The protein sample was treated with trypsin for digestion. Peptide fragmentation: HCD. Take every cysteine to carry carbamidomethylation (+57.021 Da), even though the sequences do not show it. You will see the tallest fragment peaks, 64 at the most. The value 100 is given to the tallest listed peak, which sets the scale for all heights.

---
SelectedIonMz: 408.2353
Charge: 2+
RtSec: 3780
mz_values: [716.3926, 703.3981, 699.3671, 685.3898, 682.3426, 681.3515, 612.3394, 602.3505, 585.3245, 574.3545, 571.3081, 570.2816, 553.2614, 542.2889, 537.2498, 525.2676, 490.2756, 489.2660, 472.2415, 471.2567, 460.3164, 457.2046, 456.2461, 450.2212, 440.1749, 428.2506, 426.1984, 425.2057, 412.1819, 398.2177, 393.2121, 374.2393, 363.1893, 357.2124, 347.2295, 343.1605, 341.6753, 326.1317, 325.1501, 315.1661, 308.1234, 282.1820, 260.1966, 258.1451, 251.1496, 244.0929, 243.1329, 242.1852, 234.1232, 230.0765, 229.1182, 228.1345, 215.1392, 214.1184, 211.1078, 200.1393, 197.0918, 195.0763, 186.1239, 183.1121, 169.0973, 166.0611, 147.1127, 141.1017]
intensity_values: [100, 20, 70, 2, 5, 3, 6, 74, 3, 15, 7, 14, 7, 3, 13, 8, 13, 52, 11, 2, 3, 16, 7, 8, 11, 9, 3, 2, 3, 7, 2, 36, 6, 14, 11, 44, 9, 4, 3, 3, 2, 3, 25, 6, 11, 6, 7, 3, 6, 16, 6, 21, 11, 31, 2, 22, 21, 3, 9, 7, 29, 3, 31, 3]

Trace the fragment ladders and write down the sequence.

For precursor m/z 408.2353 and charge 2+: neutral mass 814.456 Da.

y-ion ladder, read starting at the C-terminus, from H2O plus a proton (19.018):
y1 147.1127: +128.0949 = K
y2 260.1966: +113.0839 = L/I
y3 374.2393: +114.0427 = N
y4 489.2660: +115.0267 = D
y5 602.3505: +113.0845 = L/I
y6 716.3926: +114.0421 = N
Gap from the last y ion to MH+: 99.07 = V

The assignment is VNLDNLK, and calculation gives its mass as 814.455 Da. The steps do not tell L from I, so the letters chosen there are not shown by the ladders.

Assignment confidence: secure, 99%
Fragment matches: 147.1127 is y1+, 186.1239 is a2+, 197.0918 is b2-NH3+, 200.1393 is internal-NL-CO, 214.1184 is b2+, 228.1345 is internal-NL, 229.1182 is internal-LD, 230.0765 is internal-DN, 242.1852 is y2-H2O+, 260.1966 is y2+, 343.1605 is internal-NLD, 357.2124 is y3-NH3+, 374.2393 is y3+, 425.2057 is b4-NH3+, 456.2461 is internal-LDNL, 457.2046 is internal-NLDN, 471.2567 is y4-H2O+, 472.2415 is y4-NH3+, 489.2660 is y4+, 585.3245 is y5-NH3+, 602.3505 is y5+, 699.3671 is y6-NH3+, 716.3926 is y6+
Apparently also in the isolation window: IHFDGLSSSEK, charge 3, m/z 407.20; its peaks: 251.1496 is b2+, 363.1893 is y3+, 398.2177 is b3+, 450.2212 is y4+, 537.2498 is y5+